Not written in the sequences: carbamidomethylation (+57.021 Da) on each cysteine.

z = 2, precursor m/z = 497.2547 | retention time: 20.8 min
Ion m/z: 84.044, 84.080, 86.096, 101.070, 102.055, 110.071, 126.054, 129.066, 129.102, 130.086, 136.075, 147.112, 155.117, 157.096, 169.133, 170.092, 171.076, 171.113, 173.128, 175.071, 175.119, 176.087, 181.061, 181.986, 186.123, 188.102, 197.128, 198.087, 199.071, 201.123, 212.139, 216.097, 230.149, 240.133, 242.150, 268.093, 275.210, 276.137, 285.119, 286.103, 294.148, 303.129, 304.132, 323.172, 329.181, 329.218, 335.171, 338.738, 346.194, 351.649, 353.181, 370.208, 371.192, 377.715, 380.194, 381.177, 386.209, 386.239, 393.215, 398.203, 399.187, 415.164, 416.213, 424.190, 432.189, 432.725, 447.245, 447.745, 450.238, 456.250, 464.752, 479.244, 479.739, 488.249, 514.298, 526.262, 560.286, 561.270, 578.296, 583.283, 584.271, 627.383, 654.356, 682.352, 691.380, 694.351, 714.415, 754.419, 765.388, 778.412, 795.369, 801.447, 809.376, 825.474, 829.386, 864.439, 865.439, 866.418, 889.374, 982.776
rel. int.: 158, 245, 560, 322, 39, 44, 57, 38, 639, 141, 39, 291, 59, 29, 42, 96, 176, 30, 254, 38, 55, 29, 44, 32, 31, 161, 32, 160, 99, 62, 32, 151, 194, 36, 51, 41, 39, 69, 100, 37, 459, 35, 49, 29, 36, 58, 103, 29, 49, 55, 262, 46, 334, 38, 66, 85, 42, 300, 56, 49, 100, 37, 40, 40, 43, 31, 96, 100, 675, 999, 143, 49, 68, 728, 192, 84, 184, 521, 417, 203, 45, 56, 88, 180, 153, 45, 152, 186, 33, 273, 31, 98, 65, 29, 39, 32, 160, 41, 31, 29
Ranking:
1) QSSIQGVM[Oxidation]K: 99%
Formula: C40H72N12O15S | Theoretical neutral mass: 992.4961 Da | Error: -1.2 ppm | Intensity explained: 67% | Neutral mass: 992.495 Da | Stretches of unproven order: none
Annotated peaks: 84.044 [Imm-Q-NH3], 84.080 [Imm-K-NH3], 86.096 [Imm-L/I], 101.070 [a1], 129.102 [y1-H2O], 130.086 [y1-NH3], 147.112 [y1], 157.096 [internal GV], 173.128 [internal SI-CO], 175.071 [internal SS], 188.102 [a2], 198.087 [b2-H2O], 199.071 [b2-NH3], 201.123 [internal SI], 216.097 [b2], 230.149 [y2-CH4SO], 242.150 [internal IQ], 276.137 [y2-H2O], 285.119 [b3-H2O], 286.103 [b3-NH3], 294.148 [y2], 303.129 [b3], 304.132 [internal GVM[Oxidation]], 329.181 [internal SIQ], 329.218 [y3-CH4SO], 346.194 [y6(2+)], 386.239 [y4-CH4SO], 393.215 [y3], 398.203 [b4-H2O], 399.187 [b4-NH3], 416.213 [b4], 432.189 [internal QGVM[Oxidation]], 450.238 [y4], 488.249 [precursor-H2O(2+)], 514.298 [y5-CH4SO], 526.262 [b5-H2O], 561.270 [y5-NH3], 578.296 [y5], 583.283 [b6-H2O], 584.271 [b6-NH3], 627.383 [y6-CH4SO], 682.352 [b7-H2O], 691.380 [y6], 714.415 [y7-CH4SO], 778.412 [y7], 801.447 [y8-CH4SO], 829.386 [b8-H2O], 865.439 [y8]

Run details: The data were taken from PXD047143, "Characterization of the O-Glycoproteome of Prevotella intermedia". Material from Prevotella intermedia ATCC 25611 = DSM 20706 was analysed. The digestion used trypsin. Mass spectrometer used: Orbitrap Fusion Lumos.